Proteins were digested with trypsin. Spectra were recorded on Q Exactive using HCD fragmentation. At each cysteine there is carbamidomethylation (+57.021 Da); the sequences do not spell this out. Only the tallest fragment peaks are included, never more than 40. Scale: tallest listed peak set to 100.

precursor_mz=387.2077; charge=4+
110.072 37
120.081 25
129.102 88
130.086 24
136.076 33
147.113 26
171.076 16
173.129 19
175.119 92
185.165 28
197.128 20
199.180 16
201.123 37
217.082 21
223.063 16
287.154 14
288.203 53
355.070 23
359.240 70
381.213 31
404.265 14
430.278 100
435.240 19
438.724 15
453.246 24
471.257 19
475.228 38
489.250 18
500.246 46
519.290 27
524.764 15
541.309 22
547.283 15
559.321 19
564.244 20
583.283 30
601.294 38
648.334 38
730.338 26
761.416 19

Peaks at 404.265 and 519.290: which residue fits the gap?
Taking the difference yields 115.025, in agreement with aspartate (D), residue mass 115.027.

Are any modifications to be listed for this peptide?
The answer is no.

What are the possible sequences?
VPEMEAKIEDTKR [90%]

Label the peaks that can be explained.
| m/z | ion |
|---|---|
| 175.12 | y1 |
| 648.33 | y5 |
| 381.21 | y6++ |
| 519.29 | y4 |
| 197.13 | b2 |
| 761.42 | y6 |
| 404.27 | y3 |
Probably co-isolated: LRDDTEAAIR (3+), giving y2 288.20, y3 359.24, y4 430.28, b4 500.25, y5 559.32, b5 601.29, b6 730.34